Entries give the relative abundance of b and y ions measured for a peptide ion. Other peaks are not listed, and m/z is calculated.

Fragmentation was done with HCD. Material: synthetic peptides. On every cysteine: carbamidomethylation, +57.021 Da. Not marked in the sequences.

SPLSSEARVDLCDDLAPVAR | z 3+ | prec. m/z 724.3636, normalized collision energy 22
<peaks>
175.12 [4] "y1",
185.09 [26] "b2",
221.64 [6] "y4++",
257.16 [4] "y5++",
298.18 [31] "b3",
385.21 [22] "b4",
442.28 [54] "y4",
472.24 [6] "b5",
508.75 [12] "y9++",
513.31 [43] "y5",
521.76 [17] "b10++",
565.29 [8] "y10++",
578.30 [16] "b11++",
601.28 [8] "b6",
626.40 [18] "y6",
658.32 [23] "b12++",
672.32 [9] "b7",
715.83 [32] "b13++",
741.43 [15] "y7",
750.39 [7] "y13++",
773.35 [32] "b14++",
785.90 [24] "y14++",
829.89 [31] "b15++",
850.43 [24] "y15++",
856.45 [29] "y8",
865.41 [35] "b16++",
893.94 [56] "y16++",
927.49 [6] "b9",
937.46 [100] "y17++",
963.47 [6] "b18++",
994.00 [46] "y18++",
1016.48 [16] "y9",
1042.52 [6] "b10",
1155.60 [11] "b11",
1729.81 [4] "b16"
</peaks>

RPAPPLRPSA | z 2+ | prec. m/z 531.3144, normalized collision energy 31
<peaks>
177.09 [3] "y2",
254.16 [7] "b2",
260.16 [3] "b5++",
274.14 [43] "y3",
325.20 [14] "b3",
369.22 [27] "y7++",
394.75 [79] "b7++",
422.25 [4] "b4",
430.24 [2] "y4",
443.27 [2] "b8++",
453.26 [9] "y9++",
486.79 [16] "b9++",
519.30 [2] "b5",
632.39 [17] "b6",
640.38 [6] "y6",
737.43 [28] "y7",
788.49 [4] "b7",
808.47 [12] "y8",
905.52 [100] "y9"
</peaks>

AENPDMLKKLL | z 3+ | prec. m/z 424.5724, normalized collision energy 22
<peaks>
132.10 [3] "y1",
201.09 [24] "b2",
245.19 [2] "y2",
315.13 [3] "b3",
373.25 [2] "y6++",
430.77 [2] "y7++",
479.29 [34] "y8++",
501.38 [1] "y4",
536.32 [100] "y9++",
600.84 [21] "y10++",
614.46 [1] "y5",
745.50 [2] "y6",
957.58 [2] "y8"
</peaks>